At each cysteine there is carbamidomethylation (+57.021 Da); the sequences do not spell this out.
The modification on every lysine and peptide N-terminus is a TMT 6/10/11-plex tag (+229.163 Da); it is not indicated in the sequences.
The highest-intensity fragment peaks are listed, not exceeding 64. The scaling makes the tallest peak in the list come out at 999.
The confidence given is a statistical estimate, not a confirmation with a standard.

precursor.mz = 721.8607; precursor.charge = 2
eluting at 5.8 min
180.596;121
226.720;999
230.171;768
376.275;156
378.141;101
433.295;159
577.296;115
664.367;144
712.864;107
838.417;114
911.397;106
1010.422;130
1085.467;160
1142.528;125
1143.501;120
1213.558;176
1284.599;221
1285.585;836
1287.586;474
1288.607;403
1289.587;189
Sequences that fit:
- AGSCSSCAGK: very likely, 90%
Mods: only the fixed ones
Monoisotopic mass: 1441.7059 Da
Intensity explained: 33%
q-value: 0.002
Precursor neutral mass: 1441.707 Da
Order not shown by the fragments: S3-C4, C7-A8
Assignments:
230.171 → cleaved tag
376.275 → y1
433.295 → y2
664.367 → y4
712.864 → precursor-H2O^2+
838.417 → y6
1010.422 → b8
1085.467 → y8
1142.528 → y9

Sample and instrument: Source organism: Arabidopsis thaliana. Protease for the digest: trypsin. Run on Q Exactive, fragmented with HCD.